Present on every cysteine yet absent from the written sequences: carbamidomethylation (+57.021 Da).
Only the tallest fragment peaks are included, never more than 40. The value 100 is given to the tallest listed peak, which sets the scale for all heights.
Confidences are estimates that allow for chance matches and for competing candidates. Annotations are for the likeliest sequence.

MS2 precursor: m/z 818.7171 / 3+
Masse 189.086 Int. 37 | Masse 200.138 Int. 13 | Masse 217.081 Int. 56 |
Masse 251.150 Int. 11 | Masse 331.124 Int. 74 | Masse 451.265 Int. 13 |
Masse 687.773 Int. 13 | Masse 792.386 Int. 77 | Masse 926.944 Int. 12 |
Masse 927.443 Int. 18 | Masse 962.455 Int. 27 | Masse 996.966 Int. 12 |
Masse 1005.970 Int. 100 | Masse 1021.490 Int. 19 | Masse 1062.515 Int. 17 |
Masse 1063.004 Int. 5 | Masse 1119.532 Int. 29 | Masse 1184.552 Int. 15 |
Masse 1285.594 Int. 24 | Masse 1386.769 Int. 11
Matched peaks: 451.265 -> y(3) +YIR | 792.386 -> y(6) +PED | 1021.490 -> y(8) +TQ | 1184.552 -> y(9) +Y | 1285.594 -> y(10) +T | 926.944 -> y(15)(2+) | 962.455 -> y(16)(2+) +A | 1005.970 -> y(17)(2+) +S | 1062.515 -> y(18)(2+) +L | 1119.532 -> y(19)(2+) +N | 217.081 -> b(2) +SE | 331.124 -> b(3) +N | 996.966 -> y(17)-H2O(2+) | 927.443 -> b(9)-H2O | 189.086 -> a(2)
Leading candidate: SENLSATELSHTYTQPEDYIR (near certain, 99%)
Mods: none; Elemental formula: C105H160N28O40; Calculated monoisotopic mass: 2453.1347 Da; Bond coverage: 10 of 20; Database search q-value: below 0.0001; From protein: Oxaloacetate decarboxylase (PP_1389, Q88N27); Protein positions: 259-279; Stretches of unproven order: S1-E2, T7-H11, T14-Q15, P16-D18, Y19-R21

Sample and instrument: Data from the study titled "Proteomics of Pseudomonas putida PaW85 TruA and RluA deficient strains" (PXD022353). organism=Pseudomonas putida KT2440. Recorded for this sample: strain: PaW85 (KT2440 isogenic); material: whole cells; genotype: wild type; medium: M9 glucose + casamino acids; time: mid-log phase. Enzymatic digestion was performed using trypsin. MS/MS acquired on LTQ Orbitrap XL.